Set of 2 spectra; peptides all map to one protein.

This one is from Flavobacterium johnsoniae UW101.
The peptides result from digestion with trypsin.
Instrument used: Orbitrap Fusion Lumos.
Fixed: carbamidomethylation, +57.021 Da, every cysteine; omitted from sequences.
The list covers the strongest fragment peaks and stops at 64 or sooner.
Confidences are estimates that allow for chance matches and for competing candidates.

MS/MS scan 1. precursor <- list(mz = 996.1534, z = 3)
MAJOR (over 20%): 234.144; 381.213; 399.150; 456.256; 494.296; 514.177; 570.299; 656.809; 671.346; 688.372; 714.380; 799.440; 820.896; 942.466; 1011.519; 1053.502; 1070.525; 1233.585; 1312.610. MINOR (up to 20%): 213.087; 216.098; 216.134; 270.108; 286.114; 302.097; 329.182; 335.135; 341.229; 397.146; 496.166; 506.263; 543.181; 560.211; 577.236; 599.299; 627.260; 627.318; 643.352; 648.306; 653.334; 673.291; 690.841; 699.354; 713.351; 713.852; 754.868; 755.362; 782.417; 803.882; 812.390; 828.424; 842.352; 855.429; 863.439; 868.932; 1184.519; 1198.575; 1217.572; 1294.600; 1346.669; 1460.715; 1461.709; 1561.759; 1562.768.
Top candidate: RIADNTKPDGEDITNLYQNNGYLFSK
Confidence: confident, 99%
Alternatives: n/a
Peak labels: 213.087 int(PD) | 216.098 int(NT) | 216.134 y2-H2O | 234.144 y2 | 270.108 int(PDG) | 286.114 int(NNG) | 302.097 int(DGE) | 329.182 y5^2 | 335.135 int(NGY) | 341.229 b3 | 381.213 y3 | 399.150 int(PDGE) | 456.256 b4 | 494.296 y4 | 506.263 b9^2 | 514.177 int(PDGED) | 570.299 b5 | 599.299 b11^2 | 627.260 int(PDGEDI) | 643.352 a6 | 653.334 b6-H2O | 656.809 b12^2 | 671.346 b6 | 713.351 b13^2 | 713.852 b13^2 M+1 | 714.380 y6 | 754.868 b14-H2O^2 | 755.362 b14-NH3^2 | 782.417 b7-NH3 | 799.440 b7 | 812.390 b15-NH3^2 | 820.896 b15^2 | 828.424 y7 | 868.932 b16-NH3^2 | 942.466 y8 | 1011.519 b9 | 1053.502 y9-NH3 | 1070.525 y9 | 1233.585 y10 | 1294.600 b12-H2O | 1312.610 b12 | 1346.669 y11 | 1460.715 y12 | 1461.709 y12 M+1 | 1561.759 y13 | 1562.768 y13 M+1

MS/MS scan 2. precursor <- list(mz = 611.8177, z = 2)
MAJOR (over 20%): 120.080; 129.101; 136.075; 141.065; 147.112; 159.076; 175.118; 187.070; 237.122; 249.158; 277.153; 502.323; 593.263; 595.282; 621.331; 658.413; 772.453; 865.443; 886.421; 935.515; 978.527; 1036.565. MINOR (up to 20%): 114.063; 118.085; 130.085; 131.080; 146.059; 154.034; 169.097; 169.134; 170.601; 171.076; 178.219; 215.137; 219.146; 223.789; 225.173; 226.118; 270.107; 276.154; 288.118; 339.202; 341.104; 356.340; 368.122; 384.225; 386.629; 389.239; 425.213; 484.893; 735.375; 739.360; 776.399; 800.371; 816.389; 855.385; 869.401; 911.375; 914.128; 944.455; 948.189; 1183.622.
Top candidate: GETYNGVLLEK
Confidence: confident, 99%
Alternatives: n/a
Peak labels: 129.101 y1-H2O | 130.085 y1-NH3 | 136.075 Y immonium | 147.112 y1 | 159.076 a2 | 187.070 b2 | 270.107 b3-H2O | 276.154 y2 | 288.118 b3 | 384.225 int(NGVL) | 389.239 y3 | 502.323 y4 | 658.413 y6 | 772.453 y7 | 816.389 b8-H2O | 935.515 y8 | 1036.565 y9

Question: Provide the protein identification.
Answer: Surface antigen (D15) (Fjoh_1690, A5FJ90).

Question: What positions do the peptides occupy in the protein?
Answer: GETYNGVLLEK (311-321), RIADNTKPDGEDITNLYQNNGYLFSK (322-347).

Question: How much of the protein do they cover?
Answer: 37 out of 900 residues (4%).